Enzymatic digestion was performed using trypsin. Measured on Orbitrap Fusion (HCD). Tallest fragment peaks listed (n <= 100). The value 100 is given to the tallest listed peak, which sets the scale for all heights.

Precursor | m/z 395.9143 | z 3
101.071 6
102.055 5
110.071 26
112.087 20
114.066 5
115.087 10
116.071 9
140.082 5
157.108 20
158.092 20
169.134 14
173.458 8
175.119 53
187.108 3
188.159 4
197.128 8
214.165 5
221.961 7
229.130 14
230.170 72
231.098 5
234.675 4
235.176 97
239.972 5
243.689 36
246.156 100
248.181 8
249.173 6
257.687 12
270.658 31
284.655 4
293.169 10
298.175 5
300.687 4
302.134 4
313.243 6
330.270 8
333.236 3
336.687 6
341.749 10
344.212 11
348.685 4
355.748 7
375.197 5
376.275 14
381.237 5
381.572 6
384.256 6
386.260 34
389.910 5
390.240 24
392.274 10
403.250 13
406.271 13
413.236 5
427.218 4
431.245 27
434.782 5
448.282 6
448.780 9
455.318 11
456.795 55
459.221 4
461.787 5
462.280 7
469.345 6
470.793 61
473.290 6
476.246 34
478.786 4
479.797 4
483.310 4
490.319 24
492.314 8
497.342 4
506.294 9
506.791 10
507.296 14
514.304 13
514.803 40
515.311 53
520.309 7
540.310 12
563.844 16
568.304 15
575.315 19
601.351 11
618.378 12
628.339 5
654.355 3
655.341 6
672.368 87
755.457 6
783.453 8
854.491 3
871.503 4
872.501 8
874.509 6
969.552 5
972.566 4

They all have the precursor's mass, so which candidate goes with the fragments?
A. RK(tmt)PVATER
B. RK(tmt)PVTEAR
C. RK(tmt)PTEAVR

B. Per candidate, the matched b and y ions number 8 for A, 12 for B and 6 for C.

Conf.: 0.99
Matched peaks:
246.156: y2
672.368: y6
230.170: tag ion
470.793: b6(2+)
175.119: y1
515.311: y7(2+)
476.246: y4
390.240: precursor-NH3(3+)
112.087: Imm-R-NH3
158.092: y1-NH3
157.108: y1-H2O
575.315: y5
229.130: y2-NH3
406.271: b5(2+)
257.687: b2(2+)
462.280: b6-NH3(2+)
355.748: b4(2+)
336.687: y6(2+)
655.341: y6-NH3
249.173: b2-NH3(2+)
461.787: b6-H2O(2+)
102.055: Imm-E
375.197: y3
389.910: precursor-H2O(3+)
298.175: int(PVT)
497.342: b2-NH3
427.218: int(PVTE)
302.134: int(TEA)
459.221: y4-NH3
654.355: y6-H2O